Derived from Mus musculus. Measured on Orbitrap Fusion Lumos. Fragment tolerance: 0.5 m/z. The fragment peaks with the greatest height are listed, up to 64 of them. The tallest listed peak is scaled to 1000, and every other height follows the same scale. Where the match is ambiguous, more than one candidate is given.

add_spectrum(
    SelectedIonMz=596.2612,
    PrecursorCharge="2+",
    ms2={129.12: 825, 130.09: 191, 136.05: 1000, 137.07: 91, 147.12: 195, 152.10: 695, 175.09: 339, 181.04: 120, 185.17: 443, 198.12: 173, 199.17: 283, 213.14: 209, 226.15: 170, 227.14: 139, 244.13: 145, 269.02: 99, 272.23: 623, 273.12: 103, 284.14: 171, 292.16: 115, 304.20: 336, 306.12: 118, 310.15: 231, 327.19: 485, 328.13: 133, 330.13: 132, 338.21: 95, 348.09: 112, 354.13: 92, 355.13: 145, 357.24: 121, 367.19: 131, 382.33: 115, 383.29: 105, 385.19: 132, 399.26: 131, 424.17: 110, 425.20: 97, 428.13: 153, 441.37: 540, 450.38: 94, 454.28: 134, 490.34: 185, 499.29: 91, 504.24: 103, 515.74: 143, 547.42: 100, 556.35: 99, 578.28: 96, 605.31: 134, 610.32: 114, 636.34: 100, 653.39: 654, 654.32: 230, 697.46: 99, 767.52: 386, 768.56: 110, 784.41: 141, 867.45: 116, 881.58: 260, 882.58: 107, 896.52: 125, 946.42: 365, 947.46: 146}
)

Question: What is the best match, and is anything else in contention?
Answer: S(ph)QENPGNLPR - 99%

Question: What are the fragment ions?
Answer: 175.09 y1; 198.12 b2-H3PO4; 272.23 y2; 327.19 b3-H3PO4 or y6++; 367.19 y3-H2O; 385.19 y3; 441.37 b4-H3PO4; 499.29 y4; 547.42 precursor-H3PO4++; 556.35 y5; 636.34 b5 or y6-NH3; 653.39 y6; 654.32 y6 isotope; 767.52 y7; 768.56 y7 isotope; 896.52 y8

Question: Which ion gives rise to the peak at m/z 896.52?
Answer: That peak, m/z 896.52, is y8: the last 8 residues (ENPGNLPR), charge 1+.

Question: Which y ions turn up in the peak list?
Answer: y1, y2, y3, y4, y5, y6, y7 and y8.

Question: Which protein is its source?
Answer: Protein FAM234A (Fam234a, Q8C0Z1), residues 21 to 30.